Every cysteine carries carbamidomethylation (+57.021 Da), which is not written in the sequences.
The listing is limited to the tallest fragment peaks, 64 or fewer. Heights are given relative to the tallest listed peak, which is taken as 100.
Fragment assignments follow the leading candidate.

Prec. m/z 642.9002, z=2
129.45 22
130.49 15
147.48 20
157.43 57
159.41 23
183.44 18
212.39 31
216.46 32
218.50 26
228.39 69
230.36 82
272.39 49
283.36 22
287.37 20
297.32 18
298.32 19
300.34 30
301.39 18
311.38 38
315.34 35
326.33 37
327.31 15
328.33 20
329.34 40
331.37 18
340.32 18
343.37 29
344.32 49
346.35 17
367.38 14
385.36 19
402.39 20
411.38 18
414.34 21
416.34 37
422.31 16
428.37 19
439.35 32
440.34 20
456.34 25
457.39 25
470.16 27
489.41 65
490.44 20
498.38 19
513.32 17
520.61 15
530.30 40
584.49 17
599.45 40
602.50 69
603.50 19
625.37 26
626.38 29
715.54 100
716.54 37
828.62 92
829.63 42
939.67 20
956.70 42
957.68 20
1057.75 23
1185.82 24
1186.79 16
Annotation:
331.37  y3 +LAK
402.39  y4 +A
489.41  y5 +S
602.50  y6 +I
715.54  y7 +L
828.62  y8 +L
956.70  y9 +Q
1057.75  y10 +T
1185.82  y12 +GA
228.39  b3 +VGA
329.34  b4 +T
457.39  b5 +Q
385.36  y4-NH3
939.67  y9-NH3
520.61  y10-H2O^2
439.35  b5-H2O
584.49  y6-H2O or y12-H2O^2
490.44  y5 isotope
603.50  y6 isotope
716.54  y7 isotope
829.63  y8 isotope
957.68  y9 isotope
1186.79  y12 isotope
Leading candidate: VGATQLLISALAK - very high
Mods: none
Chemical formula: C58H105N15O17
Theoretical neutral mass: 1283.7813 Da
Share of listed intensity explained: 43%
Cleavages seen: 9 of 12
Source protein: Uncharacterized protein (Tb07.8P12.850, Q57TZ8)
Protein's organism: Trypanosoma brucei
Precursor neutral mass: 1283.786 Da
Order not shown by the fragments: G2-A3, L11-K13

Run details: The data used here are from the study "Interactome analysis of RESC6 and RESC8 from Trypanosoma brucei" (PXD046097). The sample material stems from Trypanosoma brucei. Peptides were produced with trypsin as the protease. Instrument: Orbitrap Fusion Lumos (fragmentation by HCD). Low-resolution MS/MS; allow 0.5 m/z on fragment masses.